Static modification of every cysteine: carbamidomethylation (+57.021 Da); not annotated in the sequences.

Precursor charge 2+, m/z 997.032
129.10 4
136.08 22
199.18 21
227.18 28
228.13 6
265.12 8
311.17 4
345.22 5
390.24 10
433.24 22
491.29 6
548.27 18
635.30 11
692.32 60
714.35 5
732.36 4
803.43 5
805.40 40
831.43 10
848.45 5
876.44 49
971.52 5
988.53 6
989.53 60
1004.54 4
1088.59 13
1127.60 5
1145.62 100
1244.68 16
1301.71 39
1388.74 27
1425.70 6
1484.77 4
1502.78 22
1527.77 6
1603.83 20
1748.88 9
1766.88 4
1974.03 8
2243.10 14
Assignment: LLYTNSGVGVLALGSN(deam)GTQK
Posterior probability: 0.99
Also possible: none close
Chemical formula: C87H145N23O30 | Monoisotopic mass: 1992.0528 Da | Explained intensity: 91% | Bond coverage: 15 of 19 | Order not shown by the fragments: G17-K20
Fragment annotation:
y1-18	129.10
Imm-Y	136.08
a2	199.18
b2	227.18
internal-YT	265.12
b3	390.24
y4	433.24
b4	491.29
y5	548.27
y6	635.30
y7	692.32
b7-17	732.36
y8	805.40
b8-17	831.43
b8	848.45
y9	876.44
y10-18	971.52
y10	989.53
b10	1004.54
y11	1088.59
y12-18	1127.60
y12	1145.62
y13	1244.68
y14	1301.71
y15	1388.74
y16-18	1484.77
y16	1502.78
y17	1603.83
y18-18	1748.88
y18	1766.88

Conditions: Sample species: Nicotiana benthamiana. Conditions of this sample: material: leaf nuclear fractions and isolated Cajal bodies; extract: fluorescence-activated sorted nuclei and particles, crosslink reversed; method: label-free, Orbitrap Exploris 480, top20 HCD; pooled peak list. The protease here was trypsin. These are deconvoluted peaks, so an ion of higher charge, the precursor included, can appear at its 1+ m/z.